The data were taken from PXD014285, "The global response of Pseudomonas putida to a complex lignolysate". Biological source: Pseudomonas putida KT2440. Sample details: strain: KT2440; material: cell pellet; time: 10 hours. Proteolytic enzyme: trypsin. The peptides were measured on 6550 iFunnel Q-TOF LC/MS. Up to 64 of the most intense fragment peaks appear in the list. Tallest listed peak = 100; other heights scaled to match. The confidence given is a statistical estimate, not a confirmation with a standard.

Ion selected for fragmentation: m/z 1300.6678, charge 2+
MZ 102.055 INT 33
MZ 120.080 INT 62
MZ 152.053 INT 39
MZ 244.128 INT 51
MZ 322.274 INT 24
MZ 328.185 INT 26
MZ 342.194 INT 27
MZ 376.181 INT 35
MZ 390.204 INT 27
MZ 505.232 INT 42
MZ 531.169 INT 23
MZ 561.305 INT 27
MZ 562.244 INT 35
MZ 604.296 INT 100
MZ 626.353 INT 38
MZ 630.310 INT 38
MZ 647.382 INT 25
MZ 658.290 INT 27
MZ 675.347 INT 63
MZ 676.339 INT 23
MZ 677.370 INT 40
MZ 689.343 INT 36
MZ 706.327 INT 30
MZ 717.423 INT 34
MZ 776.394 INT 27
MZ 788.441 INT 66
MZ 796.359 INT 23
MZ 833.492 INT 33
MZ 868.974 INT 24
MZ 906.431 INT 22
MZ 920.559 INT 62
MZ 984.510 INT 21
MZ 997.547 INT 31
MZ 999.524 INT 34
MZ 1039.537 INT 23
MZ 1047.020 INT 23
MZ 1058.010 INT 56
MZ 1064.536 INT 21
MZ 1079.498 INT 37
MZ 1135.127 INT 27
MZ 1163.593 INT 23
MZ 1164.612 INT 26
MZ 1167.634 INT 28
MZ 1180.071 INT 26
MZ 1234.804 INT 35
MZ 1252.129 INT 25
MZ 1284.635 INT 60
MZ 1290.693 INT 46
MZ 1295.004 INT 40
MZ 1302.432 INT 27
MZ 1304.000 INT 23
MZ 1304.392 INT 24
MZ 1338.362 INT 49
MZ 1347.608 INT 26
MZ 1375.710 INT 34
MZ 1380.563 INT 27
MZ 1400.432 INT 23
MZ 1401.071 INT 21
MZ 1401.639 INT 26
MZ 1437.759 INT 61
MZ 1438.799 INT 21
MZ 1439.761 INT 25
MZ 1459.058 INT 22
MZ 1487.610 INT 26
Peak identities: 717.423 y7 | 1290.693 y12 | 1437.759 y13 | 505.232 b4 | 604.296 b5 | 675.347 b6 | 1064.536 b9 | 1163.593 b10 | 390.204 int(LEF) | 102.055 E immonium | 120.080 F immonium
Likeliest peptide: DLEFVAIFEVFPEFTVAGLESIK
How sure: 90%
PTMs: none; Formula: C125H186N24O36; Theoretical neutral mass: 2599.3462 Da; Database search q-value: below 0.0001; Protein match: Trigger factor (tig, Q88KJ1); Position in protein: 102-124; Protein's organism: Pseudomonas putida; Order not shown by the fragments: D1-F4, I7-E9, P12-V16, A17-K23